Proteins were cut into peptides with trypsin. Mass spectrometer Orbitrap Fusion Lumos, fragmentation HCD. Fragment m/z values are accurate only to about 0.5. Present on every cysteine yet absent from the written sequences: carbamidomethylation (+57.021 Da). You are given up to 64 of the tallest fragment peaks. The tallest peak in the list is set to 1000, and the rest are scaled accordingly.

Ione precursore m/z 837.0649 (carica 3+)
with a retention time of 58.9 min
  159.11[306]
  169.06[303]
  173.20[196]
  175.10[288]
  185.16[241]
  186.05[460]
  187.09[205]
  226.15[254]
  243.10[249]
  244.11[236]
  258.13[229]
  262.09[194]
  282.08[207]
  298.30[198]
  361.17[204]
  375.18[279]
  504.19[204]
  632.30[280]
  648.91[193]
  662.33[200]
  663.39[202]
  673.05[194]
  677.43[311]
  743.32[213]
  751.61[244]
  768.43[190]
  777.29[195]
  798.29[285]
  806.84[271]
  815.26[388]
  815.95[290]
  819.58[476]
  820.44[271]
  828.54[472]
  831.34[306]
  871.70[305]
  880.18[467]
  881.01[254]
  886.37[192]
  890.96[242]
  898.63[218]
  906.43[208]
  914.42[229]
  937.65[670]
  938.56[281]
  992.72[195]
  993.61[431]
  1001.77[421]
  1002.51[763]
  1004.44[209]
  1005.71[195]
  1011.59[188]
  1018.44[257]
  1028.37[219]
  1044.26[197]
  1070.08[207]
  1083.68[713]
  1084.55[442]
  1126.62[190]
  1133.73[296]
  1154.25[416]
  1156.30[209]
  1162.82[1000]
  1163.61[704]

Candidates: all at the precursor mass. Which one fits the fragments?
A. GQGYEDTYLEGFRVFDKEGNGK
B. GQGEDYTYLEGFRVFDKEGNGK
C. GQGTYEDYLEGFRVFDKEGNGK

The answer is GQGTYEDYLEGFRVFDKEGNGK, option C.

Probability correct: 90%
Identified fragments: y4 at 375.18 | y5 at 504.19 | y6 at 632.30 | y9 at 993.61 | y11++ at 648.91 | y12++ at 677.43 | y14++ at 798.29 | y15++ at 880.18 | y16++ at 937.65 | y17++ at 1001.77 | y18++ at 1083.68 | y20++ at 1162.82 | b2 at 186.05 | b3 at 243.10 | b8 at 914.42 | b10 at 1156.30 | b2-NH3 at 169.06 | b3-NH3 at 226.15 | a8 at 886.37 | parent-H2O+++ at 831.34